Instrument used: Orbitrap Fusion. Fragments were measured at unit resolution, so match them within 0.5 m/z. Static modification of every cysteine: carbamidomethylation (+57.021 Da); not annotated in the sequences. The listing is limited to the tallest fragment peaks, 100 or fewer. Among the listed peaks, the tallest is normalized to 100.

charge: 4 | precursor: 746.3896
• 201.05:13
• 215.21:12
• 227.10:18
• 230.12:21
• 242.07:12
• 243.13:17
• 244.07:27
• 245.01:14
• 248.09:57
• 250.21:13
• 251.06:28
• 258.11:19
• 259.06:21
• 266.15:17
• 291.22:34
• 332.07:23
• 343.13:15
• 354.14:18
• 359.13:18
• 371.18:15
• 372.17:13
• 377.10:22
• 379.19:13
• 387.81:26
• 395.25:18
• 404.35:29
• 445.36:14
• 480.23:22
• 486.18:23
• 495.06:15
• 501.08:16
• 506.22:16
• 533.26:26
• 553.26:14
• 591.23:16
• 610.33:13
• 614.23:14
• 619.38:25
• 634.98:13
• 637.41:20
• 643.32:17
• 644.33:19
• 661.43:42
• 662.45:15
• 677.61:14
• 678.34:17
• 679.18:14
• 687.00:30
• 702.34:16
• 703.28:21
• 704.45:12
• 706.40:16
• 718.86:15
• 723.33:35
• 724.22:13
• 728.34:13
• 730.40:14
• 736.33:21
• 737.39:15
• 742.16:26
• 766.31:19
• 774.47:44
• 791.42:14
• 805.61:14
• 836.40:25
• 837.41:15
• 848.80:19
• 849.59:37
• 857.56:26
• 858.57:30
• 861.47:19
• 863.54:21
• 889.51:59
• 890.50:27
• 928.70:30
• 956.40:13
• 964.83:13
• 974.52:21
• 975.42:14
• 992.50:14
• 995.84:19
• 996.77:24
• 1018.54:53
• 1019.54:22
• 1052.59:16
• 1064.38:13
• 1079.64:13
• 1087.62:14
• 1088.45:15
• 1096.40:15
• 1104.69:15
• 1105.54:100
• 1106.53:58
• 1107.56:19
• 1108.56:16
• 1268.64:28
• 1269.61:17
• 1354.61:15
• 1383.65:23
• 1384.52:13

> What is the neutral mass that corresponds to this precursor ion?
2981.529 Da, i.e. (m/z − 1.00728) × 4.

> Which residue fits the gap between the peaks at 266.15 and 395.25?
It works out to 129.10, which fits glutamate (E) (residue mass 129.04).

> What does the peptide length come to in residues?
It has 24 residues.

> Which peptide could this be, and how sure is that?
  EK(+8.01)EELELLK(+8.01)EDVQDYSEDLQEIK(+8.01)K(+8.01): 99%

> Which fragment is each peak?
ion	m/z
b2-H2O	248.09
b2	266.15
y2	291.22
b3	395.25
y3	404.35
y7++	445.36
b4-H2O	506.22
y4	533.26
y10++	634.98
y5-NH3	644.33
y5	661.43
y5 M+1	662.45
b11++	687.00
b12++	736.33
parent-H2O++++	742.16
b6	766.31
y6	774.47
y14++ or y21+++	863.54
y7	889.51
y7 M+1	890.50
b8	992.50
y8	1018.54
y8 M+1	1019.54
y17++	1052.59
y9-H2O	1087.62
y9	1105.54
y9 M+1	1106.53
y10	1268.64
y10 M+1	1269.61
y11	1383.65
y11 M+1	1384.52

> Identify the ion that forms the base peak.
m/z 1105.54 is y9: the last 9 residues (SEDLQEIKK), charge 1+.